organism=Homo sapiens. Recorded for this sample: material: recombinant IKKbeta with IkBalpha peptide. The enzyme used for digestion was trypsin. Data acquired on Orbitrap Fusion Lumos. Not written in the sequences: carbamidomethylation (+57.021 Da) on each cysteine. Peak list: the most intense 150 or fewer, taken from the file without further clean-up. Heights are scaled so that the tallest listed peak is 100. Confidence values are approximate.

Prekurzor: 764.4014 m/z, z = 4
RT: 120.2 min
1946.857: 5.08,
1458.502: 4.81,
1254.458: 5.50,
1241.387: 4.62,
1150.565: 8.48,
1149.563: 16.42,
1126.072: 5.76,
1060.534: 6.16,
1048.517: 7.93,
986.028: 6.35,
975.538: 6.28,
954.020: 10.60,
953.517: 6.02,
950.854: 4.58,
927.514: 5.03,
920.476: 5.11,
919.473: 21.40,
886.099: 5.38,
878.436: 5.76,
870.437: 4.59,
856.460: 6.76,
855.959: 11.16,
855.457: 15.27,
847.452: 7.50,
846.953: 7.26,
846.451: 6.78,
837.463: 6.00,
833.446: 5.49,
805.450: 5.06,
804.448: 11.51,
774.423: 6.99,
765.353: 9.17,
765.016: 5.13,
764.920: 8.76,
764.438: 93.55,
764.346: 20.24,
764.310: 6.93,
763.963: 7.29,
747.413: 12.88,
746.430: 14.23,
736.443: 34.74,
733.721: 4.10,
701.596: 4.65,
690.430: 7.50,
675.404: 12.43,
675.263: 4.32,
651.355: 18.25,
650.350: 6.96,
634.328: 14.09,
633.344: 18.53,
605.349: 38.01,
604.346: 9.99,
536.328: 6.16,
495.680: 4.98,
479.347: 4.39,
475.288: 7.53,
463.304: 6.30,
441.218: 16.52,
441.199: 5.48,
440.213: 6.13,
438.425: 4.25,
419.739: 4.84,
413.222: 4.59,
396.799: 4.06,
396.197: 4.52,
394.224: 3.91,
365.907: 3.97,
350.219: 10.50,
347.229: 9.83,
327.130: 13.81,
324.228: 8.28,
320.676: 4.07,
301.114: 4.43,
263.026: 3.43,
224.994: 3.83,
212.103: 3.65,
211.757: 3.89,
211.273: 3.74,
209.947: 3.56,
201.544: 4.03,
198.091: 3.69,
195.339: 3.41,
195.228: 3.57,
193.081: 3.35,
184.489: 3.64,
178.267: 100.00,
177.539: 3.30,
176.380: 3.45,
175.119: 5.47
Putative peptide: LVHILNM[+15.9949]VTGTIHTYPVTEDESLQSLK (fairly confident)
Calculated monoisotopic mass: 3053.5743 Da | Precursor mass error: +0.7 ppm | Cleavages seen: 12 of 26 | From protein: Inhibitor of nuclear factor kappa-B kinase subunit beta (IKBKB, O14920) | Position in protein: 311-337 | Measured neutral mass: 3053.576 Da
Matched peaks: y8 at 919.473; y10 at 1149.563; b15++ at 855.457; y6 at 675.404; y7 at 804.448; b15++ M+1 at 855.959; b17++ M+1 at 954.020; b3 at 350.219; y3 at 347.229; y10 M+1 at 1150.565; y9 at 1048.517; y4 at 475.288; b15-H2O++ M+2 at 847.452; b6 at 690.430; b15-H2O++ M+1 at 846.953; b15-H2O++ at 846.451; b15++ M+2 at 856.460; b4 at 463.304; b17++ at 953.517; b7 at 837.463; b20++ at 1126.072; y8 M+1 at 920.476; y7 M+1 at 805.450